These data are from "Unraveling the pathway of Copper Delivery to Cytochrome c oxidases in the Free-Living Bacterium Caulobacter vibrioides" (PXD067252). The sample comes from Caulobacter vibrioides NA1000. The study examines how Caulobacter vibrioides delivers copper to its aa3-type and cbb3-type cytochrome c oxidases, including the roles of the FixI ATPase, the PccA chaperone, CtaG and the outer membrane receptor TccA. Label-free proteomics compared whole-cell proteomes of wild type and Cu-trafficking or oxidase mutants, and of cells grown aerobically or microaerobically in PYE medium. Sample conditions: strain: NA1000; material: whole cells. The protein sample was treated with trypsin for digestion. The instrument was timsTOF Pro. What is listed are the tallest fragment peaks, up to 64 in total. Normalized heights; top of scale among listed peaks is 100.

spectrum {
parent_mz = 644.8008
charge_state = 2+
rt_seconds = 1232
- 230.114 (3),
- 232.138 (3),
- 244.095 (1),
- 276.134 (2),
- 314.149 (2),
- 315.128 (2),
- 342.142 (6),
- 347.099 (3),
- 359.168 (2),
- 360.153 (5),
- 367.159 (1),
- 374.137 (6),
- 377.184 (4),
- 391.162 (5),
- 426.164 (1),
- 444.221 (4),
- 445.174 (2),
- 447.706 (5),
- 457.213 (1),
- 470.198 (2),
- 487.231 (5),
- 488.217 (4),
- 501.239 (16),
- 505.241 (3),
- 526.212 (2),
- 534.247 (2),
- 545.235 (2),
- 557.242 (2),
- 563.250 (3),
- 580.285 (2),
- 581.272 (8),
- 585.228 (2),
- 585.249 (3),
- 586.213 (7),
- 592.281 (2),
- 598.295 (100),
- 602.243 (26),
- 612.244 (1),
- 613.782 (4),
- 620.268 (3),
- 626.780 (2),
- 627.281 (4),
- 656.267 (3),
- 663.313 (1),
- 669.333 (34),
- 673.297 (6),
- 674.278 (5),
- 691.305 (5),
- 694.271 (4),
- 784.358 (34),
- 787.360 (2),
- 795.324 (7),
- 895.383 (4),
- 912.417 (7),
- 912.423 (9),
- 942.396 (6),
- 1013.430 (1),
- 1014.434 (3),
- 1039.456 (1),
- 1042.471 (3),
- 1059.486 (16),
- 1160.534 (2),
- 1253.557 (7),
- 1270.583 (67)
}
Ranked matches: {"QTFQDAPGPDGR": "99%"}
Formula: C54H81N17O20
Mass error: +2.1 ppm
Explained intensity: 60%
Backbone bonds with an ion: 9 of 11
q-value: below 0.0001
Taxon: Caulobacter vibrioides
Residues whose order the peaks leave open: P9-D10, G11-R12
Explained peaks:
mz,ion
232.138,y2
444.221,y4
501.239,y5
598.295,y6
669.333,y7
784.358,y8
912.417,y9
1059.486,y10
1160.534,y11
230.114,b2
377.184,b3
505.241,b4
620.268,b5
691.305,b6
580.285,y6-H2O
581.272,y6-NH3
895.383,y9-NH3
447.706,y9-H2O^2
359.168,b3-H2O
360.153,b3-NH3
487.231,b4-H2O
488.217,b4-NH3
673.297,b6-H2O
674.278,b6-NH3
1039.456,b10-H2O
663.313,a6
244.095,internal-QD
276.134,internal-FQ
315.128,internal-QDA
367.159,internal-PGPD
391.162,internal-FQD
Likely interfering peptide: DC[Carbamidomethyl]AFTC[Carbamidomethyl]AQC[Carbamidomethyl]R, charge 2, m/z 644.75; its peaks: b3 347.099, y4 534.247, y6 795.324, y7 942.396, y8 1013.430